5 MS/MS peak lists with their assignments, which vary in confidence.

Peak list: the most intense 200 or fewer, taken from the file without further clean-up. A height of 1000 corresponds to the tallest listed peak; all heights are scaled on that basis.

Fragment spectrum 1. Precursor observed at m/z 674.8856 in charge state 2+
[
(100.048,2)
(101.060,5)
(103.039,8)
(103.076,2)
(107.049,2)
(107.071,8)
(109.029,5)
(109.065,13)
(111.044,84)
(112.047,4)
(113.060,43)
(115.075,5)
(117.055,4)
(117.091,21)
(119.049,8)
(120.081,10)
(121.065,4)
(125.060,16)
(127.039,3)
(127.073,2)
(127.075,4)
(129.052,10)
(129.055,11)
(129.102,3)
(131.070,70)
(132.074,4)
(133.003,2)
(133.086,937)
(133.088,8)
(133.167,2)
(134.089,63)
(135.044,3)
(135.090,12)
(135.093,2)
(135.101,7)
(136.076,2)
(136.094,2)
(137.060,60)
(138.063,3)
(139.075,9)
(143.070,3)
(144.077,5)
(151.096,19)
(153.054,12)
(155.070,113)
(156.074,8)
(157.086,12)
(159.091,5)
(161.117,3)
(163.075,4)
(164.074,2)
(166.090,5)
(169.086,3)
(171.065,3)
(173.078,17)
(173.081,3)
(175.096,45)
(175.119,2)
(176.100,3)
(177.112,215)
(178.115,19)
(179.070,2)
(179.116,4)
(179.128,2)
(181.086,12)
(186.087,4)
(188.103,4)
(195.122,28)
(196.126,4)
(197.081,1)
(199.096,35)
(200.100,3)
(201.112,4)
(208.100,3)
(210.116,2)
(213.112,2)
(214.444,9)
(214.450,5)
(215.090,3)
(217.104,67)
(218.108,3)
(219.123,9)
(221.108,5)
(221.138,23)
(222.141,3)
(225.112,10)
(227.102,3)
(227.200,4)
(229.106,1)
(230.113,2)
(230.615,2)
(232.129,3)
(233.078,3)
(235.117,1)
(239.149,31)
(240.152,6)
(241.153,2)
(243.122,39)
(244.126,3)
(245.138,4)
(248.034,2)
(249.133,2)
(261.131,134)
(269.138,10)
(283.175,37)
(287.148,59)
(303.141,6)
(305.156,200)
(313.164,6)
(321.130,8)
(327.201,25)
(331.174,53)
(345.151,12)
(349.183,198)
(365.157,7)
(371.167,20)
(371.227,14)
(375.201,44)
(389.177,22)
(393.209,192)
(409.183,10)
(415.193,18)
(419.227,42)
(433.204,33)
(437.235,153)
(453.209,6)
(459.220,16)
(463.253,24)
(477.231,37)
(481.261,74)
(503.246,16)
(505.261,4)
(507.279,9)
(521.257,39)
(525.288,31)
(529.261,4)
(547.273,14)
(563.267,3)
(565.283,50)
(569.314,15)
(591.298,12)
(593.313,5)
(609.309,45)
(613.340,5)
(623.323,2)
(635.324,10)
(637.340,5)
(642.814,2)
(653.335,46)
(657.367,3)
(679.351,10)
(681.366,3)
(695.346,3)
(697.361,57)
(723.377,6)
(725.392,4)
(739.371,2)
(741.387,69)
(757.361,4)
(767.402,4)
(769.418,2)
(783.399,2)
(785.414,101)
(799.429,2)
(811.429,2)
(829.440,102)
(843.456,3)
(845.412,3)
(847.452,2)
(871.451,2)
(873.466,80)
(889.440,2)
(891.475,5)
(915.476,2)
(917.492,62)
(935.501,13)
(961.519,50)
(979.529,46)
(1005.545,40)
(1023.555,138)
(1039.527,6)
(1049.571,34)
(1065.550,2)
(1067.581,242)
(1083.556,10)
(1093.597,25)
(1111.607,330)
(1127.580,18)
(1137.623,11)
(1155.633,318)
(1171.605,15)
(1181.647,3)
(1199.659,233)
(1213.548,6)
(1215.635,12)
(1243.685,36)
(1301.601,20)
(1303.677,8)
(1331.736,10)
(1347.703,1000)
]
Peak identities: no assignments
What it could be: unassigned

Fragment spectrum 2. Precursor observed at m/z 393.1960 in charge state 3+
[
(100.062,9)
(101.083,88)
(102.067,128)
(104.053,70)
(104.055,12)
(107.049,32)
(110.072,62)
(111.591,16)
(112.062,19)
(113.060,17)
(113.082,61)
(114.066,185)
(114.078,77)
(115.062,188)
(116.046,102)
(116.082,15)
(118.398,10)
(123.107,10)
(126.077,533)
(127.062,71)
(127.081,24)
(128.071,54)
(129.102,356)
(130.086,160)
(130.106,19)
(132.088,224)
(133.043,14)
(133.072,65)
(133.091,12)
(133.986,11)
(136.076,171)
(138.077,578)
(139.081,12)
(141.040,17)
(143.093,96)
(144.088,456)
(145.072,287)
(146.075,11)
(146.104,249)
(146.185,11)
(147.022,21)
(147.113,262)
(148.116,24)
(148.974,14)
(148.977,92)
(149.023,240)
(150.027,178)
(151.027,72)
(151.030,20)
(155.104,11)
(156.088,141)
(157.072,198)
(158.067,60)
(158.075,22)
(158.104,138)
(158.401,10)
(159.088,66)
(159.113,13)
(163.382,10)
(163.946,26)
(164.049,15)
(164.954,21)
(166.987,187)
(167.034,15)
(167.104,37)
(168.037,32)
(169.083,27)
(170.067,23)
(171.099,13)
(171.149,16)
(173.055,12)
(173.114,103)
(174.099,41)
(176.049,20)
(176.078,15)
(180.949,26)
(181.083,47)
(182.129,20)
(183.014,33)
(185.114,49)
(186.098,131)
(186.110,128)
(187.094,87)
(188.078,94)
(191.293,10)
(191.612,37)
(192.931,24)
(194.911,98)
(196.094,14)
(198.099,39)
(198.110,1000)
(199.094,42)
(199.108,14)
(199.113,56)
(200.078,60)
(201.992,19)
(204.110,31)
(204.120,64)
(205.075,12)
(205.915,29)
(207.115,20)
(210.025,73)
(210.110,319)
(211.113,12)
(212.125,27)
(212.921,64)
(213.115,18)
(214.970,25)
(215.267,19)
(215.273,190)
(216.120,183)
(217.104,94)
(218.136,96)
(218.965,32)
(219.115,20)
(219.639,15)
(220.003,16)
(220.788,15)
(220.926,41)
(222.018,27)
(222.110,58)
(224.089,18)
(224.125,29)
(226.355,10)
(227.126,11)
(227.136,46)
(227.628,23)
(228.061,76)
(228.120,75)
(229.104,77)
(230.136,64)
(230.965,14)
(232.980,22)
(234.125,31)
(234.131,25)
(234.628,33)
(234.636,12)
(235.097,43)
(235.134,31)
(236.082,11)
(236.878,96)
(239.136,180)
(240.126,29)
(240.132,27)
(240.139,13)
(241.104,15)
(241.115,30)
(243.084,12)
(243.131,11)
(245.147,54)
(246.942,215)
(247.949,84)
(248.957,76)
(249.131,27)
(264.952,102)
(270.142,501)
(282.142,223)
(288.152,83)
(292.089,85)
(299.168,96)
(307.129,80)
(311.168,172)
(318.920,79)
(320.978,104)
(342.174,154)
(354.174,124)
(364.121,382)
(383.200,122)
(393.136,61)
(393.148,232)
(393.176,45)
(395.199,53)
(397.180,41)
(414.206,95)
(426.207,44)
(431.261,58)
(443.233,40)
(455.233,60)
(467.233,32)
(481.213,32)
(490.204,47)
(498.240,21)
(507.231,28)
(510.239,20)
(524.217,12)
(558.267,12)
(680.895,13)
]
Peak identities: no assignments
What it could be: unidentified

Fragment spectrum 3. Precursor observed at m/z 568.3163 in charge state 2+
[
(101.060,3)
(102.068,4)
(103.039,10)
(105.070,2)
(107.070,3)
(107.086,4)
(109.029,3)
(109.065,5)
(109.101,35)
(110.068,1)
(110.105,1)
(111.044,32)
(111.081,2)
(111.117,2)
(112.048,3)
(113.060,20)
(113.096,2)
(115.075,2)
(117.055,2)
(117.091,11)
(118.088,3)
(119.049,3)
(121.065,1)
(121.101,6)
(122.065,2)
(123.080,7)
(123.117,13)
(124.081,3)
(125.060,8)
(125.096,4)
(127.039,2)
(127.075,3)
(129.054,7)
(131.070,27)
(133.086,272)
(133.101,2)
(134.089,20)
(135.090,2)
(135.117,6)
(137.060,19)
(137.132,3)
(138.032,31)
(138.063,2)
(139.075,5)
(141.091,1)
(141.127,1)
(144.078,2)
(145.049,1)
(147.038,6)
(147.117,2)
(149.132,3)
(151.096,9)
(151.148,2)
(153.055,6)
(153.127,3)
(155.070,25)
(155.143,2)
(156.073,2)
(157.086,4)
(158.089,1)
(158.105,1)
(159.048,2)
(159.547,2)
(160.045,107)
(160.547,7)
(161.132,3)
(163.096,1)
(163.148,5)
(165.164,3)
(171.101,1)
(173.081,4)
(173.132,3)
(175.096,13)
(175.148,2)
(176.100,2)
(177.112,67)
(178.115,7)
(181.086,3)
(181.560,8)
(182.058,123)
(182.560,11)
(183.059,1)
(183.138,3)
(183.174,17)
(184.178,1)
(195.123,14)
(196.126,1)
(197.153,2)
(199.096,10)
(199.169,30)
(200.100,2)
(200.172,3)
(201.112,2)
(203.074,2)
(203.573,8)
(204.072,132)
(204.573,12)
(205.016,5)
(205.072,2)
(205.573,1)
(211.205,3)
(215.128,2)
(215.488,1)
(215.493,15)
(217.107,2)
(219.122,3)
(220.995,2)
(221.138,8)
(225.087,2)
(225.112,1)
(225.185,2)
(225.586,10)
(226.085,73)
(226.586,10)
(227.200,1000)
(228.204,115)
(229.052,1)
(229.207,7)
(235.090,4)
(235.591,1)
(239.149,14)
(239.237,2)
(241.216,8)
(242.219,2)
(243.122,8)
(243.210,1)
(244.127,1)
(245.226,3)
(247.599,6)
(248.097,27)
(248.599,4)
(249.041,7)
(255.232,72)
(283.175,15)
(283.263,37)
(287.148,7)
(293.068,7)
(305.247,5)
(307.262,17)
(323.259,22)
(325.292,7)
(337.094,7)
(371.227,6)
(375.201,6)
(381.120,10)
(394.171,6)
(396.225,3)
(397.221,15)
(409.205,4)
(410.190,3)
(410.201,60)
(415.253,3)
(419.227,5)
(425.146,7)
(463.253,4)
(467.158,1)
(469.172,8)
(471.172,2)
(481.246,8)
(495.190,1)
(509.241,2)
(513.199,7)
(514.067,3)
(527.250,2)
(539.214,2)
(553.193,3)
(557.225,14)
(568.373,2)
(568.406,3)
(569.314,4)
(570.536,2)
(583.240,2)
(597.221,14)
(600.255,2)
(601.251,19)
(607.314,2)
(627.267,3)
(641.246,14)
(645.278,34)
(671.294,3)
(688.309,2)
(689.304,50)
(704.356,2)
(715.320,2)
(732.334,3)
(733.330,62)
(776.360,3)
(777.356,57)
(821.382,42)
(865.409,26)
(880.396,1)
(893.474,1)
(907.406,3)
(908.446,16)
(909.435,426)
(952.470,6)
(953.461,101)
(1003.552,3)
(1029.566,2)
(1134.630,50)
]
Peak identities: no assignments
What it could be: unassigned

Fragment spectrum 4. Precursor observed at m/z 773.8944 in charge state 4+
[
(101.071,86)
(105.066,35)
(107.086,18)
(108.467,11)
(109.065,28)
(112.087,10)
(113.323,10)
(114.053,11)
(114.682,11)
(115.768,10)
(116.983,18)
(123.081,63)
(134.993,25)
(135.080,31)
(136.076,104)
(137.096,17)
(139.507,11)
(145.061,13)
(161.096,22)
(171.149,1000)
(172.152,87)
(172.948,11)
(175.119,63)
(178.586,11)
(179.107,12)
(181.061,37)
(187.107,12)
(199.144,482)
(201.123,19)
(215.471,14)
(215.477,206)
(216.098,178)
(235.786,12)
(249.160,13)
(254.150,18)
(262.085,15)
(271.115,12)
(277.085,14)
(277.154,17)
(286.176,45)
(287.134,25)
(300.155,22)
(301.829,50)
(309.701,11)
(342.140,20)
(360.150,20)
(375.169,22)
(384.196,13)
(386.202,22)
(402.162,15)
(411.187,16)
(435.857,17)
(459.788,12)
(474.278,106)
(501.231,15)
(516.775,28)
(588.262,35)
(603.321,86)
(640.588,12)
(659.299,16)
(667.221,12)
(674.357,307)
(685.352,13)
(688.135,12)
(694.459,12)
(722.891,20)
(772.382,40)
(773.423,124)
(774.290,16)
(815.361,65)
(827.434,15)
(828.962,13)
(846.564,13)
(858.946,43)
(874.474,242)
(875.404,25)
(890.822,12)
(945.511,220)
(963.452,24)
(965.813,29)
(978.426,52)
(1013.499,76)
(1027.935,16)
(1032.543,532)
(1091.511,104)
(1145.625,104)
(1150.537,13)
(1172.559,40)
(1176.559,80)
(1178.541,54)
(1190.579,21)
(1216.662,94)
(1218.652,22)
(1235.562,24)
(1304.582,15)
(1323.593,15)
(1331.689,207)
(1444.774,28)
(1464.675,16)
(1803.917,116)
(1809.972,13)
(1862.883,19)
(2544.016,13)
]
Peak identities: 171.149 a2, 1032.543 y10, 199.144 b2, 674.357 y6, 874.474 y8, 945.511 y9, 1331.689 y13, 216.098 internal SQ, 1803.917 y18, 474.278 y4, 1145.625 y11, 136.076 imm Y, 1216.662 y12, 172.152 a2 isotope, 603.321 y5, 101.071 imm Q, 1176.559 b11, 1013.499 b10, 175.119 y1, 286.176 b3, 858.946 y17²⁺, 1444.774 y14, 516.775 y10²⁺, 287.134 internal SQA, 300.155 internal LDA, 386.202 internal VSQA, 722.891 y14²⁺, 360.150 internal SGSQ, 201.123 internal LS, 277.154 internal YL, 827.434 b8, 402.162 internal SQAD, 145.061 internal SG, 249.160 internal YL-CO, 187.107 internal VS, 112.087 imm R-NH3
What it could be:
1) VVSQADARGEYLSGSQLDALSATVAEGNKR - 0.99
Modified residues: none
Formula: C129H214N40O48

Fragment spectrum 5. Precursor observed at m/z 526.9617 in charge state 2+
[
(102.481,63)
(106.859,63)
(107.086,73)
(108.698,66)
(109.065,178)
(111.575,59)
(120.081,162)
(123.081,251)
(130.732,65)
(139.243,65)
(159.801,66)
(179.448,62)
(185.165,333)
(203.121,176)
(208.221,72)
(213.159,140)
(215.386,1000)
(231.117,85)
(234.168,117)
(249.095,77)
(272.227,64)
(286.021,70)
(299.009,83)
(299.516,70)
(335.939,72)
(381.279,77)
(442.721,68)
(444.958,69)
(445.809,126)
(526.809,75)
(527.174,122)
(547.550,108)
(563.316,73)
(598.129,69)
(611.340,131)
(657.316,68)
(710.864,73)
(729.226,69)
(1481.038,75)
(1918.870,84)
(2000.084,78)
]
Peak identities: no assignments
What it could be: not identified

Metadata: This sample is of Synechocystis sp. PCC 6803 origin. enzyme=trypsin. Instrument for these spectra: Q Exactive HF. Note that fragments of known charge are reported as if singly charged.